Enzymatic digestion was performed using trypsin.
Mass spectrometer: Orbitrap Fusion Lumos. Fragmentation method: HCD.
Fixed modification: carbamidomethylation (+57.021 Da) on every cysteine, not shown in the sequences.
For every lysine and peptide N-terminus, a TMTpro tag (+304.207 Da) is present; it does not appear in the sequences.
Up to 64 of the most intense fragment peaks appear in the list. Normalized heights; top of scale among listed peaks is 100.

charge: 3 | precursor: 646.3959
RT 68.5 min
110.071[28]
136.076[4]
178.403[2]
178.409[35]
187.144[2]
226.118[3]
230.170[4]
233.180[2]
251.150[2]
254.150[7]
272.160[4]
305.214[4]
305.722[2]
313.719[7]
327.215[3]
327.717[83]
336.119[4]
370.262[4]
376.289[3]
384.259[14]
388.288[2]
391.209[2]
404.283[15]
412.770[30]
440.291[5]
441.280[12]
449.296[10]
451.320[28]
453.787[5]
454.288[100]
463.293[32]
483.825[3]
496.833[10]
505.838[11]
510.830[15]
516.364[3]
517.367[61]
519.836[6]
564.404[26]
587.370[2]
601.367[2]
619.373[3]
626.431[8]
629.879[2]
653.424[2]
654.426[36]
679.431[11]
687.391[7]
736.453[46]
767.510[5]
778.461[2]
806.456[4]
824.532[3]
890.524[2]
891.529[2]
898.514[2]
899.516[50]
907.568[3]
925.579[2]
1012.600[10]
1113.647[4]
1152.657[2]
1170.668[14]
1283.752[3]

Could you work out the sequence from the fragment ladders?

Given a precursor m/z of 646.3959 and a charge of 3+, the neutral mass equals 1936.166 Da.

y series from the C-terminal end, starting value H2O + H+ (19.018):
y1 451.320: +432.302 = K(+304.21)
y2 564.404: +113.084 = L/I
y3 679.431: +115.027 = D
y4 736.453: +57.022 = G
y5 899.516: +163.063 = Y
y6 1012.600: +113.084 = L/I
y7 1113.647: +101.047 = T
y8 1170.668: +57.021 = G
y9 1283.752: +113.084 = L/I
End of the y ladder to MH+: 653.42 = a gap (residues unknown)

b ions, from the N-terminus, starting at a proton (1.007):
b1 404.283: +403.276 = V with the terminal +304.21
b2 517.367: +113.084 = L/I
b3 654.426: +137.059 = H
b4 767.510: +113.084 = L/I
b5 824.532: +57.022 = G
b6 925.579: +101.047 = T

Spectrum assigned to VLHIGTIYGDLK (calc. 1936.164 Da). The masses do not tell L from I, so that choice is not read from the ladders.

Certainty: very strong
Identified fragments: 451.320 y(1) | 564.404 y(2) | 679.431 y(3) | 736.453 y(4) | 899.516 y(5) | 1012.600 y(6) | 1113.647 y(7) | 1170.668 y(8) | 1283.752 y(9) | 404.283 b(1) | 517.367 b(2) | 654.426 b(3) | 327.717 b(3)(2+) | 767.510 b(4) | 384.259 b(4)(2+) | 824.532 b(5) | 412.770 b(5)(2+) | 925.579 b(6) | 463.293 b(6)(2+) | 519.836 b(7)(2+) | 601.367 b(8)(2+) | 629.879 b(9)(2+) | 687.391 b(10)(2+) | 1152.657 y(8)-H2O | 907.568 b(6)-H2O | 454.288 b(6)-H2O(2+) | 510.830 b(7)-H2O(2+) | 376.289 a(1) | 626.431 a(3) | 251.150 internal-LH | 254.150 internal-IGT-H2O | 272.160 internal-IGT | 336.119 internal-YGD | 110.071 Imm-H | 136.076 Imm-Y | 305.214 intact tag